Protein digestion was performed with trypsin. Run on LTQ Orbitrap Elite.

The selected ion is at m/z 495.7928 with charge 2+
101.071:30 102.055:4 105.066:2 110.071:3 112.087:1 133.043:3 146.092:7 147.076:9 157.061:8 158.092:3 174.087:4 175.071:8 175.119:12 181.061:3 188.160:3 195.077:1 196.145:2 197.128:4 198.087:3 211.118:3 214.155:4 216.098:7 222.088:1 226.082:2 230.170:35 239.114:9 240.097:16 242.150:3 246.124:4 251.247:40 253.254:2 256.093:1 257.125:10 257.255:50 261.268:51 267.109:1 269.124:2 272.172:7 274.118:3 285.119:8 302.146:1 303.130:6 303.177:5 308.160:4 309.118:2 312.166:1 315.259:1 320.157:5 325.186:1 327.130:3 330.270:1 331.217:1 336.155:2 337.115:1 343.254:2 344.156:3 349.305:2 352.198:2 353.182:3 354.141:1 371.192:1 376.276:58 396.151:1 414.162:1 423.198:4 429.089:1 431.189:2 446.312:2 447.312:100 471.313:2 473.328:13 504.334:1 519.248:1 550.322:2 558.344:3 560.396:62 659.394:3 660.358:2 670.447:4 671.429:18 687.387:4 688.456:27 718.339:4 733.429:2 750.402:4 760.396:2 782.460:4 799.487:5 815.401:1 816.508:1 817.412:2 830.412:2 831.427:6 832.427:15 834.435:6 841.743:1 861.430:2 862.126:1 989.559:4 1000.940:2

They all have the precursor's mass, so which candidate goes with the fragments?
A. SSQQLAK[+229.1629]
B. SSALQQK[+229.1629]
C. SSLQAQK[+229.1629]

It is A, SSQQLAK[+229.1629]. Series b and y, matched ions: 8 for A, 4 for B and 4 for C.

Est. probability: 98%
Fragment matches:
Q immonium	101.071
a2	147.076
b2-H2O	157.061
b2	175.071
whole tag	230.170
b3-H2O	285.119
b3	303.130
internal SQQ	344.156
y1	376.276
b4-NH3	414.162
b4	431.189
y2	447.312
y3	560.396
y4-H2O	670.447
y4-NH3	671.429
y4	688.456
y5-NH3	799.487
y5	816.508